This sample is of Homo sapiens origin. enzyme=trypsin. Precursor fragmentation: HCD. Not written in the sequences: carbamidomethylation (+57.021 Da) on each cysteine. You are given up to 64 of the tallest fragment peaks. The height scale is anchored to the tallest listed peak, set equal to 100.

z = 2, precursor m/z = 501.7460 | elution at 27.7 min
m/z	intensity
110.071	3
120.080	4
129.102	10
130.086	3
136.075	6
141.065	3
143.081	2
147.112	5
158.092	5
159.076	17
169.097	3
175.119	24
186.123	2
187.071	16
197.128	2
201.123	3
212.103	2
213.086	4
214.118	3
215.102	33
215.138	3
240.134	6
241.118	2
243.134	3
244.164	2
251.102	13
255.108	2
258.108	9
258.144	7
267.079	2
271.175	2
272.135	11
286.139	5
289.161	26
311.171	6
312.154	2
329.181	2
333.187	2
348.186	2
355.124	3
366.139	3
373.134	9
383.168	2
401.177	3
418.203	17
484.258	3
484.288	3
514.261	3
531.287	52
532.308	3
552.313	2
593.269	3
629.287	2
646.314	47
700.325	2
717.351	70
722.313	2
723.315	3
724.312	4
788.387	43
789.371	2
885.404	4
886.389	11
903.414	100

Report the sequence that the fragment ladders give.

Neutral mass 1001.477 Da (precursor m/z 501.7460, 2+).

y series, read from the C-terminus, starting from water plus a proton (19.018):
y1 175.119: +156.101 = R
y2 289.161: +114.042 = N
y3 418.203: +129.042 = E
y4 531.287: +113.084 = L/I
y5 646.314: +115.027 = D
y6 717.351: +71.037 = A
y7 788.387: +71.036 = A
y8 903.414: +115.027 = maybe D
From: last y ion; to: whole peptide (MH+); difference: 99.07 = V

b ladder from the N-terminus, baseline proton = 1.007:
b2 215.102: +214.095 = a gap that may be D + V (this step gives no order)
b3 286.139: +71.037 = A

These steps get as far as V[115.027 Da]AADLENR, leaving the gaps open. I and L are not distinguished.

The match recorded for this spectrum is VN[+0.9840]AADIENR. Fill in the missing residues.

The gap of 115.027 is N[+0.9840], calculated 115.027.
Whole peptide: calculated 1001.478 Da, measured 1001.477.

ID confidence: 99%
Interpreted peaks: 143.081 = AA internal, 158.092 = y1-NH3, 159.076 = N[+0.9840]A-CO internal, 175.119 = y1, 187.071 = N[+0.9840]A internal, 215.102 = b2, 215.138 = IE-CO internal, 243.134 = IE internal, 258.108 = N[+0.9840]AA internal, 258.144 = a3, 272.135 = y2-NH3, 286.139 = b3, 289.161 = y2, 373.134 = N[+0.9840]AAD internal, 401.177 = y3-NH3, 418.203 = y3, 514.261 = y4-NH3, 531.287 = y4, 629.287 = y5-NH3, 646.314 = y5, 700.325 = y6-NH3, 717.351 = y6, 788.387 = y7, 885.404 = y8-H2O, 886.389 = y8-NH3, 903.414 = y8